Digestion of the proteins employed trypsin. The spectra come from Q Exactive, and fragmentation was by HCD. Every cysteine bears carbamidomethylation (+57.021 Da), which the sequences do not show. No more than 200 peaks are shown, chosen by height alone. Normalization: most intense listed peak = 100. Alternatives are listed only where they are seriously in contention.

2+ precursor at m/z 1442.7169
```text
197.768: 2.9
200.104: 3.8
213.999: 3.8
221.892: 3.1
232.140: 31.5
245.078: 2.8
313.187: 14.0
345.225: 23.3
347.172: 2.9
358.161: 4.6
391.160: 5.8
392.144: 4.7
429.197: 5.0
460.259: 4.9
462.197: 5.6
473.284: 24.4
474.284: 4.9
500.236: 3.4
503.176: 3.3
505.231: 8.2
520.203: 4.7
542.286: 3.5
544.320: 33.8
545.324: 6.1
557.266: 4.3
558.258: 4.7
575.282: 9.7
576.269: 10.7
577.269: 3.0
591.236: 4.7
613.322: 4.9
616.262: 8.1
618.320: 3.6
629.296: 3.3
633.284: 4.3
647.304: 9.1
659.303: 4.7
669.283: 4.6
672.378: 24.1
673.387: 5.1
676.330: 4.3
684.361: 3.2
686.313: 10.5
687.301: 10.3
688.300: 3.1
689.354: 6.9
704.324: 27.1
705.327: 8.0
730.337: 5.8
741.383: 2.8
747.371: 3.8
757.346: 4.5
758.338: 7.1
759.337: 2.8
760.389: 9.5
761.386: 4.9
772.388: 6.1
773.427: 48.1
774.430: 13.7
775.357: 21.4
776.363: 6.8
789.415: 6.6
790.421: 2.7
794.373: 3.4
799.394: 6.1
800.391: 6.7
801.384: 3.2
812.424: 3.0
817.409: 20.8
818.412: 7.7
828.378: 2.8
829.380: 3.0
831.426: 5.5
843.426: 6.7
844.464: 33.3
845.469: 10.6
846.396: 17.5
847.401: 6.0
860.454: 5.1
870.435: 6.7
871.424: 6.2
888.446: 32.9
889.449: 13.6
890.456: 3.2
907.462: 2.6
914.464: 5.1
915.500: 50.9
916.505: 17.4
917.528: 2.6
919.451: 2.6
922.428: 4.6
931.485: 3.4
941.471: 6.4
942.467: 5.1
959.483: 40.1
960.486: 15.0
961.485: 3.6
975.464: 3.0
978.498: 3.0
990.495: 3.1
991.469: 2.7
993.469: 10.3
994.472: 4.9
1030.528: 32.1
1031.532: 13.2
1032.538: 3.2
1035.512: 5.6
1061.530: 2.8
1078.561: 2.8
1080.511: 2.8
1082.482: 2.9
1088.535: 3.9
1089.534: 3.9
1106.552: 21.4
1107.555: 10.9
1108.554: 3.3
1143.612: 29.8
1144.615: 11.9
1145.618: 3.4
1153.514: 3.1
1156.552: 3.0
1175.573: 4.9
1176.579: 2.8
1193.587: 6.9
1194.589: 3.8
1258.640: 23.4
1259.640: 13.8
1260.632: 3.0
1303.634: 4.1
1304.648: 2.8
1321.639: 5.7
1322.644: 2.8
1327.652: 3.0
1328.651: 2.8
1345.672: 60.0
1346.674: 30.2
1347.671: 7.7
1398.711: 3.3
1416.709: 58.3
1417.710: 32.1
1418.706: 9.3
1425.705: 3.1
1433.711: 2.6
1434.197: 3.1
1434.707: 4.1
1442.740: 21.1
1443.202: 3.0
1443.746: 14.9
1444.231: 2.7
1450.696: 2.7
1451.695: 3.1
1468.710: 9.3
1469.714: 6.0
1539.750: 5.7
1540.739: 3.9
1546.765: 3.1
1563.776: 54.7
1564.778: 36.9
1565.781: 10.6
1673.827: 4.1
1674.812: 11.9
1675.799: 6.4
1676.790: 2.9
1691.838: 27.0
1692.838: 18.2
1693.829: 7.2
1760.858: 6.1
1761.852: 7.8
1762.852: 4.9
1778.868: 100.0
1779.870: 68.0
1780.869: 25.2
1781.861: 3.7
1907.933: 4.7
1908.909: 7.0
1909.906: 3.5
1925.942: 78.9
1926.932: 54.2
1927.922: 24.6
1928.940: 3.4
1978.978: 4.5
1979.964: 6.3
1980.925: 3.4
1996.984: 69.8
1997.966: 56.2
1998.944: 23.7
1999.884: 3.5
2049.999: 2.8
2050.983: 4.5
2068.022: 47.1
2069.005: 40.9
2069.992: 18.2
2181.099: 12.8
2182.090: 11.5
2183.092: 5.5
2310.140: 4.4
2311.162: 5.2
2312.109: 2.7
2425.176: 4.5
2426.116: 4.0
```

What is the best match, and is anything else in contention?
LAQFDELAAFSQFASDLDAATQAQLGR (prob. 0.99)

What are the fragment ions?
1778.868	y17
1925.942	y18
1996.984	y19
1779.870	y17 isotope
1345.672	y13
1416.709	y14
1563.776	y15
1926.932	y18 isotope
915.500	y9
773.427	y7
2068.022	y20
959.483	b9
1564.778	y15 isotope
544.320	y5
844.464	y8
888.446	b8
1030.528	y10
1417.710	y14 isotope
232.140	y2
1346.674	y13 isotope
1143.612	y11
704.324	b6
1691.838	y16
1780.869	y17 2nd isotope
1927.922	y18 2nd isotope
473.284	y4
672.378	y6
1258.640	y12
345.225	y3
1106.552	b10
817.409	b7
1692.838	y16 isotope
916.505	y9 isotope
960.486	b9 isotope
313.187	b3
1259.640	y12 isotope
774.430	y7 isotope
889.449	b8 isotope
1031.532	y10 isotope
2181.099	y21
1144.615	y11 isotope
1674.812	y16-NH3
2182.090	y21 isotope
1107.555	b10 isotope
845.469	y8 isotope
1565.781	y15 2nd isotope
686.313	b6-H2O
687.301	b6-NH3
575.282	b5
1468.710	b13
1418.706	y14 2nd isotope
505.231	int. FDEL
705.327	b6 isotope
1761.852	y17-NH3
818.412	b7 isotope
1347.671	y13 2nd isotope
1693.829	y16 2nd isotope
1908.909	y18-NH3
1193.587	b11
870.435	b8-H2O
800.391	b7-NH3
789.415	a7
941.471	b9-H2O
1979.964	y19-H2O isotope
871.424	b8-NH3
1760.858	y17-H2O
545.324	y5 isotope
799.394	b7-H2O
1469.714	b13 isotope
391.160	int. QFD
1321.639	b12
1539.750	b14
462.197	int. AQFD
2183.092	y21 2nd isotope
2311.162	y22 isotope
860.454	a8
942.467	b9-H2O isotope
673.387	y6 isotope
429.197	int. DELA
474.284	y4 isotope
1762.852	y17-NH3 isotope
460.259	b4
1175.573	b11-H2O
1907.933	y18-H2O
392.144	int. FDE
558.258	b5-NH3
520.203	int. QFDE
358.161	int. DEL
2425.176	y23
1978.978	y19-H2O
2050.983	y20-NH3
2310.140	y22
676.330	a6
1303.634	b12-H2O
1673.827	y16-H2O
1088.535	b10-H2O
1089.534	b10-H2O isotope
1194.589	b11 isotope
200.104	int. AQ
1781.861	y17 3rd isotope
961.485	b9 2nd isotope
1909.906	y18-NH3 isotope
931.485	a9
1928.940	y18 3rd isotope
1145.618	y11 2nd isotope
1108.554	b10 2nd isotope
1032.538	y10 2nd isotope
890.456	b8 2nd isotope
688.300	b6-NH3 isotope
1451.695	b13-NH3
1327.652	y13-H2O
347.172	int. AQF
1328.651	y13-H2O isotope
2049.999	y20-H2O
1078.561	a10
1176.579	b11-H2O isotope
1304.648	b12-H2O isotope
1322.644	b12 isotope
245.078	int. DE
1450.696	b13-H2O
790.421	a7 isotope
1433.711	precursor-H2O 2+

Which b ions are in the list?
b3, b4, b5, b6, b7, b8, b9, b10, b11, b12, b13 and b14.

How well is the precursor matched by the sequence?
Error in ppm: +5.3 (calculated m/z 1442.7092).